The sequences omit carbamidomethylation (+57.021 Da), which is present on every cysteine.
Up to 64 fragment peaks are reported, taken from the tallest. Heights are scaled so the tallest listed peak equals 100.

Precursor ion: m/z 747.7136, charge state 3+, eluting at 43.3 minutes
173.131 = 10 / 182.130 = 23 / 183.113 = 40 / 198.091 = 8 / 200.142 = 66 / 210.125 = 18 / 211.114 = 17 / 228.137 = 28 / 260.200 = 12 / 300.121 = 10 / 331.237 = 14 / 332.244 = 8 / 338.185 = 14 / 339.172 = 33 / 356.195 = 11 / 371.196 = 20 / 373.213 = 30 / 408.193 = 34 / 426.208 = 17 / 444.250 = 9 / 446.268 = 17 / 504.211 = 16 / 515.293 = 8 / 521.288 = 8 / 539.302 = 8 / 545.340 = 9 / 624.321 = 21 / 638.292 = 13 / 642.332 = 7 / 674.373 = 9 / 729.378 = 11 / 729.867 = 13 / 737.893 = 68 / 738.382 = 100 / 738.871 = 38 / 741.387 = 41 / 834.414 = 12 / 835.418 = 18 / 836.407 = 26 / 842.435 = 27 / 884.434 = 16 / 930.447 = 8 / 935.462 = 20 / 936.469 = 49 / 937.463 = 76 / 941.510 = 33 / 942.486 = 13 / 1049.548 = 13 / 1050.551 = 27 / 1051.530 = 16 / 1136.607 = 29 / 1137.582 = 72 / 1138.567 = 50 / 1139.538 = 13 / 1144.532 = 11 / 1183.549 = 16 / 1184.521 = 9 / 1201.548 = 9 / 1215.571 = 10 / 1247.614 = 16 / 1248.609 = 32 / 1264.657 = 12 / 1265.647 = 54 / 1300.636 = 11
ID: YGPGEPSPVSETVVTPEAAPEK (confidence 90%)
Calculated mass: 2240.0849 Da | Share of listed intensity explained: 14% | Bonds covered: 8 of 21 | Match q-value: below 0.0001 | Taxon: Homo sapiens | Measured neutral mass: 2240.119 Da | Order taken from the database: Y1-E5, P6-T12, P16-E17, P20-K22
Fragment matches: 371.196 [y7^2] | 373.213 [y3] | 444.250 [y4] | 504.211 [b5] | 515.293 [y5] | 741.387 [y7] | 842.435 [y8] | 941.510 [y9] | 1183.549 [b12-H2O] | 1201.548 [b12]

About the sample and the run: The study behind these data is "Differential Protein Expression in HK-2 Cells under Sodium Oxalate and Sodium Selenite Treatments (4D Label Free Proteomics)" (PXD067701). In terms of species, the sample is from Homo sapiens. Sample details: strain: HK-2; material: cells; treatment: sodium oxalate. Enzyme: trypsin. Instrument = Q Exactive; fragmentation = HCD.